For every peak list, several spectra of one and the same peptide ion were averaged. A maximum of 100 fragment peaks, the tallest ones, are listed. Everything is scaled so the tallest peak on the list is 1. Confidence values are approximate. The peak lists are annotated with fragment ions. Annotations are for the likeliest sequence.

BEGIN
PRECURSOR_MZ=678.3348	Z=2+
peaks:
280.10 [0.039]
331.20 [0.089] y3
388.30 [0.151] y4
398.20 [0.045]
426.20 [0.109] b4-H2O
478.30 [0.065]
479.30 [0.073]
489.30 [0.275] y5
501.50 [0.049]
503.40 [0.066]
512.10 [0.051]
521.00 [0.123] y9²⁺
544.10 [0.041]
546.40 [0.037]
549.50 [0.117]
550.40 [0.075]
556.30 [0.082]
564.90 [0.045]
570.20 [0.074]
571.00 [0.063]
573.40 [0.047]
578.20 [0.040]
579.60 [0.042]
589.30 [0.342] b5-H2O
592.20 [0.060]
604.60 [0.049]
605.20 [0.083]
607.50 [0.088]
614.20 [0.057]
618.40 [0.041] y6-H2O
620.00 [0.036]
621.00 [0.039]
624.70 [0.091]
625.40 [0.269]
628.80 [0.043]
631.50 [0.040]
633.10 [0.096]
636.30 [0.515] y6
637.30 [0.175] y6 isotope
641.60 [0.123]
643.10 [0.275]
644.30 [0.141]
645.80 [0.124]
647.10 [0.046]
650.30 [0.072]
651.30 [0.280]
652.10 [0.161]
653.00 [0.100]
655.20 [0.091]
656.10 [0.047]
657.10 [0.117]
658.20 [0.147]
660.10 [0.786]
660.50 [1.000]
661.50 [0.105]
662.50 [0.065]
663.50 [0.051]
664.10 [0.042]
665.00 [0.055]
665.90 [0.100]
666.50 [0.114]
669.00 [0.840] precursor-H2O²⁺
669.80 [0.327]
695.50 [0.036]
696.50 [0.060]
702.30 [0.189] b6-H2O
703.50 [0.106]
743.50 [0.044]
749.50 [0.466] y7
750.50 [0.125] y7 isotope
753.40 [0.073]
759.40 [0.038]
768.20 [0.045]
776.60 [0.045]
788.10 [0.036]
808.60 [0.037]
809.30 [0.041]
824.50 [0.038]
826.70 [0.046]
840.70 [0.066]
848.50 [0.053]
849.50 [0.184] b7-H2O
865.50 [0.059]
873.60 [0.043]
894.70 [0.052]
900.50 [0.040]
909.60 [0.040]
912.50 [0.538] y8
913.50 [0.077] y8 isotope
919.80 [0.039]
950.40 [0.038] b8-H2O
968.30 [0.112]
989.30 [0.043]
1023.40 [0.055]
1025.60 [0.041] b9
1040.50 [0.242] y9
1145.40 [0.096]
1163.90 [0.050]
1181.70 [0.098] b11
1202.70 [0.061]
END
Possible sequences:
1) ESVQYLM(+15.99)TGGVR	99%
Chemical formula: C57H94N16O20S
Monoisotopic mass: 1354.6551 Da
Share of listed intensity explained: 37%
Cleavages seen: 8 of 11
Protein match: Calcium-transporting ATPase 1 (pmr1, O59868)
Protein positions: 530-541
Organism: Schizosaccharomyces pombe
Order taken from the database: E1-V3, G10-V11

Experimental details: The sample is from Schizosaccharomyces pombe. Fragmentation by CID. Fragments were measured at unit resolution, so match them within 0.5 m/z.